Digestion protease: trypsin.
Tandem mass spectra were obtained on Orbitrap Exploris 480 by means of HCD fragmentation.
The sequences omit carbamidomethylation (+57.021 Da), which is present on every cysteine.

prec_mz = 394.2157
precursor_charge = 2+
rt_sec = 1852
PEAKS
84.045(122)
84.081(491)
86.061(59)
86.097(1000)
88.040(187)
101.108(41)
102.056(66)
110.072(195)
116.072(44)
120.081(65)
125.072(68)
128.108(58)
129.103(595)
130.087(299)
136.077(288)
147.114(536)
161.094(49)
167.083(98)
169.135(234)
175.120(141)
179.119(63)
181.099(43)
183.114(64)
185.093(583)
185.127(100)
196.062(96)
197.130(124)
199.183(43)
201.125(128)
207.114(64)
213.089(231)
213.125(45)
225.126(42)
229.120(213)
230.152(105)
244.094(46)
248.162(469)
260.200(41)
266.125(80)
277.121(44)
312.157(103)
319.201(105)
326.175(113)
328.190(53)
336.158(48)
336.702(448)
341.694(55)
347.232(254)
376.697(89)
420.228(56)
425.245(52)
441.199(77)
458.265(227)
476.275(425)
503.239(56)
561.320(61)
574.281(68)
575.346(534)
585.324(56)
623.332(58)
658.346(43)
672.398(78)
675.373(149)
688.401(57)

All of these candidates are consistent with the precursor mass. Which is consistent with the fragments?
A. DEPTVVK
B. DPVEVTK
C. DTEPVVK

DPVEVTK (B). Matching the b and y ions to the spectrum gives 3 for A, 10 for B and 3 for C.

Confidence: very strong, 99%
Assignments: 84.045 [imm. E-H2O], 84.081 [imm. K-NH3], 88.040 [a1], 101.108 [imm. K], 102.056 [imm. E], 129.103 [y1-H2O], 130.087 [y1-NH3], 147.114 [y1], 169.135 [PV-CO internal], 183.114 [VT-H2O internal], 185.093 [a2], 197.130 [PV internal], 201.125 [VT internal], 213.089 [b2], 229.120 [VE internal], 230.152 [y2-H2O], 248.162 [y2], 312.157 [b3], 326.175 [PVE internal], 328.190 [y6-NH3²⁺], 336.702 [y6²⁺], 347.232 [y3], 425.245 [PVEV internal], 441.199 [b4], 458.265 [y4-H2O], 476.275 [y4], 575.346 [y5], 672.398 [y6]